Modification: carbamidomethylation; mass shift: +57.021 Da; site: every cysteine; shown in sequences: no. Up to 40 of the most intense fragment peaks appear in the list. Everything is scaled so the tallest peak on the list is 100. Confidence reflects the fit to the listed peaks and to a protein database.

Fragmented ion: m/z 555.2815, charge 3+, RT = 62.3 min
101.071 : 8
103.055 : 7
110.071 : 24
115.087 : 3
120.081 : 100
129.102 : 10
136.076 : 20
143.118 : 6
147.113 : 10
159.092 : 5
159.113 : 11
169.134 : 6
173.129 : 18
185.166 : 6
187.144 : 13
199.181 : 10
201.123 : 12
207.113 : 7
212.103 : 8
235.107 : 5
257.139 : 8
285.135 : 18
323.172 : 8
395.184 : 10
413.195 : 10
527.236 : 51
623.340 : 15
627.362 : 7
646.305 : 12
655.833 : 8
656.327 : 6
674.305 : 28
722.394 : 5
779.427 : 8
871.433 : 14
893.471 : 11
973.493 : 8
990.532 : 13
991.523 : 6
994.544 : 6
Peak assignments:
* 147.113 = y1 +K
* 623.340 = y5
* 779.427 = y7 +GV
* 893.471 = y8 +N
* 990.532 = y9 +P
* 285.135 = b2 +HF
* 413.195 = b3 +Q
* 527.236 = b4 +N
* 674.305 = b5 +F
* 129.102 = y1-H2O
* 973.493 = y9-NH3
* 395.184 = b3-H2O
* 257.139 = a2
* 646.305 = a5
* 173.129 = internal VT-CO
* 201.123 = internal VT
* 212.103 = internal PN
* 101.071 = imm Q
* 110.071 = imm H
* 120.081 = imm F
Putative IDs:
- HFQNFPNGVTDFIK - 99%
Mods: none
Chemical formula: C78H110N20O21
Precursor mass error: +4.3 ppm
Bond coverage: 8 of 13
From protein: Transportin-1 (TNPO1, Q92973)
Protein's organism: Homo sapiens
Precursor neutral mass: 1662.823 Da
Stretches of unproven order: H1-F2, G8-V9, T10-I13

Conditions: Sample organism: Homo sapiens. Experimental condition: extract: diGly (K-epsilon-GG) ubiquitin remnant enrichment; method: triplex SILAC (light/medium/heavy), basic reversed-phase fractionation, Q Exactive; silac mix: light DMSO, medium lenalidomide 1 uM, heavy lenalidomide 10 uM; fraction: 3. The peptide ions were fragmented by HCD.